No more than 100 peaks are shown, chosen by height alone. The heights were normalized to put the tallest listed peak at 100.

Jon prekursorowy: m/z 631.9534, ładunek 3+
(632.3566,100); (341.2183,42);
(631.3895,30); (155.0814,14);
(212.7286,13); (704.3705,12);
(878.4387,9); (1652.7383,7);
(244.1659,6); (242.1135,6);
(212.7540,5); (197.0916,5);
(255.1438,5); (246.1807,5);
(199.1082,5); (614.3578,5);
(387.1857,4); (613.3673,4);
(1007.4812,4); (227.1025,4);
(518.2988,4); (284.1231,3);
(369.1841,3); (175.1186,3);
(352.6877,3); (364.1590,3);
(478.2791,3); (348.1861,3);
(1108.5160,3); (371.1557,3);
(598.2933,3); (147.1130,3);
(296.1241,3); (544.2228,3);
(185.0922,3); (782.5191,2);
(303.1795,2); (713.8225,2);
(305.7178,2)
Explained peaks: 147.1130 [y1] | 244.1659 [y2] | 341.2183 [y3] | 478.2791 [y4] | 704.3705 [y6] | 352.6877 [y6++] | 878.4387 [y8] | 1007.4812 [y9] | 1108.5160 [y10] | 713.8225 [y14++] | 1652.7383 [y16] | 155.0814 [b2] | 242.1135 [b3] | 185.0922 [PS internal] | 199.1082 [PE-CO internal] | 227.1025 [PE internal] | 284.1231 [PEG internal] | 364.1590 [PEH internal] | 371.1557 [SPEG internal]
Leading candidate: GPSPEGSSSTESSPEHPPK [very strong]
PTMs: none | Formula: C78H120N22O33 | Precursor error: -0.2 ppm | Share of listed intensity explained: 40% | Cleavages seen: 11 of 18 | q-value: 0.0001 | From protein: Serine/arginine repetitive matrix protein 2 (SRRM2, Q9UQ35) | Protein's organism: Homo sapiens | Observed mass: 1892.838 Da

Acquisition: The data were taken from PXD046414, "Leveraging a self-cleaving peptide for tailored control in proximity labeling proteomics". Organism(s): Homo sapiens. Sample details: material: cells; extract: streptavidin pull-down of biotinylated proteins. The sample was digested using trypsin. Spectra from Q Exactive HF. Multiply charged fragments may be listed at their singly charged m/z, since the data were charge-deconvoluted.